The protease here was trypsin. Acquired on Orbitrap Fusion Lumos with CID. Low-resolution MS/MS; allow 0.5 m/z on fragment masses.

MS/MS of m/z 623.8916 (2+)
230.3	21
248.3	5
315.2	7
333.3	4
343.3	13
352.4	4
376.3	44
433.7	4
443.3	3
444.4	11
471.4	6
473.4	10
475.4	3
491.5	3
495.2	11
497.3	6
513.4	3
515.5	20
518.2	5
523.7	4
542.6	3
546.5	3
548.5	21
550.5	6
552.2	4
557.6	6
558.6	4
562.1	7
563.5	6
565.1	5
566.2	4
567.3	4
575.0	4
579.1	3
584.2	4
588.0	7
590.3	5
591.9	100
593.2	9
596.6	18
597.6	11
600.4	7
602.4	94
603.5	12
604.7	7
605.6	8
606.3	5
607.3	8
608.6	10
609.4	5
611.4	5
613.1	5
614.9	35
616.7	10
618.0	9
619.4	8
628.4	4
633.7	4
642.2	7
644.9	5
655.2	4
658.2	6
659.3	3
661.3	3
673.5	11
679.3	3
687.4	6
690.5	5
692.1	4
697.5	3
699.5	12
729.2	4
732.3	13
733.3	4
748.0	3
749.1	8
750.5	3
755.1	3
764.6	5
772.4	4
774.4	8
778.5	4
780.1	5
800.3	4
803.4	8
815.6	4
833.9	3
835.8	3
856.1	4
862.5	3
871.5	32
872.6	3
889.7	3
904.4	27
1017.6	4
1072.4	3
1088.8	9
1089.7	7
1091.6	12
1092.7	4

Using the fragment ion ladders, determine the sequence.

The precursor m/z of 623.8916 at charge 2+ translates to a neutral mass of 1245.769 Da.

y series, C-terminal end first, starting from the mass of water plus a proton (19.018):
y1 376.3: +357.3 = K(+229.16)
y3 548.5: +172.2 = a mass that would fit A + T, or D + G
y4 619.4: +70.9 = A
y5 732.3: +112.9 = L/I
y6 803.4: +71.1 = A
y7 904.4: +101.0 = T
Going from the last y ion to the whole peptide (MH+): 342.4 = L/I with the terminal +229.16

With a proton (1.007) as the starting point, the b ladder from the N-terminus reads:
b1 343.3: +342.3 = L/I with the terminal +229.16
b2 444.4: +101.1 = T
b3 515.5: +71.1 = A
b4 628.4: +112.9 = L/I
b5 699.5: +71.1 = A
b7 871.5: +172.0 = a mass that would fit A + T, or D + G
(MH+ - H2O) less the final b ion: 357.3 = K(+229.16)

Combined: [+229.1629]-LTALA<172.0>K[+229.1629]. These steps give only the mass of each gap. Each L may be isoleucine.

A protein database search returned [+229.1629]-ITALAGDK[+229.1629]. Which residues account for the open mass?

The gap of 172.0 is GD, calculated 172.048.
Total: 1245.770 Da calculated, 1245.769 Da from the precursor.

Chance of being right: 0.99
Assigned peaks: a1 315.2, b1 343.3, y1 376.3, b2 444.4, y2-H2O 473.4, b3-H2O 497.3, b3 515.5, y3 548.5, y4-NH3 602.4, y4-NH3+i 603.5, precursor-H2O^2 614.9, y4 619.4, b4 628.4, b5 699.5, y5 732.3, y5+i 733.3, y6 803.4, b7 871.5, b7+i 872.6, y7 904.4